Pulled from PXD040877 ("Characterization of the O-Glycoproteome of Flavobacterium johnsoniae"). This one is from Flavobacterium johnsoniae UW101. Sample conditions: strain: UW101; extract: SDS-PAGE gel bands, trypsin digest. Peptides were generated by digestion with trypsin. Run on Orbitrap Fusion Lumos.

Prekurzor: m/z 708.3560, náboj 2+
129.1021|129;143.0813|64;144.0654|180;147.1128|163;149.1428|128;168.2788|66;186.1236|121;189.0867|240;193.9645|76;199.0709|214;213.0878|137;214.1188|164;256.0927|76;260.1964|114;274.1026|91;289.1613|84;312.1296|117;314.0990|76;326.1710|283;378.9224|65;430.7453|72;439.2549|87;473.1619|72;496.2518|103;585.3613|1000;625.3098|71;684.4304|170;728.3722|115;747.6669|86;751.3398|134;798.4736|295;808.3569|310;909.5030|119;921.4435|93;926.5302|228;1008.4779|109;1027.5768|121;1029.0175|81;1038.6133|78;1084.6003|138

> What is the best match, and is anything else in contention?
DTDGTQNVPDLIK
Posterior probability: 99%

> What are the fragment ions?
y5+ at 585.3613, y7+ at 798.4736, internal-PDL at 326.1710, a2+ at 189.0867, y8+ at 926.5302, b2-H2O+ at 199.0709, y6+ at 684.4304, internal-NV at 214.1188, y1+ at 147.1128, y10+ at 1084.6003, internal-PD at 213.0878, y1-H2O+ at 129.1021, internal-NV-CO at 186.1236, y9+ at 1027.5768, y8-NH3+ at 909.5030, y2+ at 260.1964, internal-TDG at 274.1026, internal-PDLI at 439.2549, internal-TDG-H2O at 256.0927, b3-H2O+ at 314.0990

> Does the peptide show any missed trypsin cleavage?
There are none.